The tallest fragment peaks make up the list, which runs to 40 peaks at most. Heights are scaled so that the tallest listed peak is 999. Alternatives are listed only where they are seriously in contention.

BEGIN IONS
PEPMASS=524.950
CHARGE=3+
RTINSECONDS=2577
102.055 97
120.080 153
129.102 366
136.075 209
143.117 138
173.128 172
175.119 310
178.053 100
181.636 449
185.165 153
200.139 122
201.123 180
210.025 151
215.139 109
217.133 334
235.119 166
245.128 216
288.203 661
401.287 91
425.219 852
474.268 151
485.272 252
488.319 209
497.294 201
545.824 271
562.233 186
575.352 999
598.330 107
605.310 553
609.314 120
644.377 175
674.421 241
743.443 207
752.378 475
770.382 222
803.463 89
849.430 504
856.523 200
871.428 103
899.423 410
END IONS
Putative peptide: NLRDVD(+57.02)EVSSLLR (80%) or (+57.02)-NLRDVDEVSSLLR (5%) or something unlisted (15%)
Matched peaks (best match):
  175.119 y1
  288.203 y2
  401.287 y3
  488.319 y4
  575.352 y5
  674.421 y6
  803.463 y7
  598.330 b5
  770.382 b6
  899.423 b7
  200.139 a2
  871.428 a7
  102.055 imm. E

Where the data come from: The sample was sourced from Mus musculus. The sample: material: keratinocytes; genotype: Cre-inducible TurboID-MAP3K1 transgenic. Digestion: trypsin. The spectra come from Orbitrap Eclipse, and fragmentation was by HCD.